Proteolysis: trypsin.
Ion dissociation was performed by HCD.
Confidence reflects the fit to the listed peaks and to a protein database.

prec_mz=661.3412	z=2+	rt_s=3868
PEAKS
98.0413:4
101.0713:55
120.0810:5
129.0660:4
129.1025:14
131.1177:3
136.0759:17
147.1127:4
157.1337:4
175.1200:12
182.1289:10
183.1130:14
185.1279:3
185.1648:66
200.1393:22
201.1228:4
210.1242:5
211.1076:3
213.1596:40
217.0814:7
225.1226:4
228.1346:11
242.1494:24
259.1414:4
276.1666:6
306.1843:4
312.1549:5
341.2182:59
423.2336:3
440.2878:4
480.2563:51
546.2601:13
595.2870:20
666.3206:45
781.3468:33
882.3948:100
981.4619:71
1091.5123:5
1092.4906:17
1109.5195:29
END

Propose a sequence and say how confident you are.
VLQVTDADGFTR (confidence 0.99)

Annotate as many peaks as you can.
882.3948 y8 | 981.4619 y9 | 185.1648 a2 | 341.2182 b3 | 101.0713 imm Q | 480.2563 y4 | 666.3206 y6 | 213.1596 b2 | 781.3468 y7 | 1109.5195 y10 | 242.1494 internal LQ | 200.1393 internal QV-CO | 595.2870 y5 | 1092.4906 y10-NH3 | 183.1130 internal VT-H2O | 546.2601 y10-H2O 2+ | 175.1200 y1 | 228.1346 internal QV | 217.0814 internal TD | 276.1666 y2 | 120.0810 imm F | 1091.5123 y10-H2O | 440.2878 b4 | 259.1414 y2-NH3 | 201.1228 internal VT | 423.2336 y3

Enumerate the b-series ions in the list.
b2, b3 and b4.

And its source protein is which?
EF-hand domain-containing protein 1 (PANT1444_LOCUS19932, A0A6T7TY95, Phaeocystis antarctica), residues 176 to 187.

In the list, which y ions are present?
y1, y2, y3, y4, y5, y6, y7, y8, y9 and y10.

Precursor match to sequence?
The m/z calculates to 661.3410, so the error is +0.4 ppm.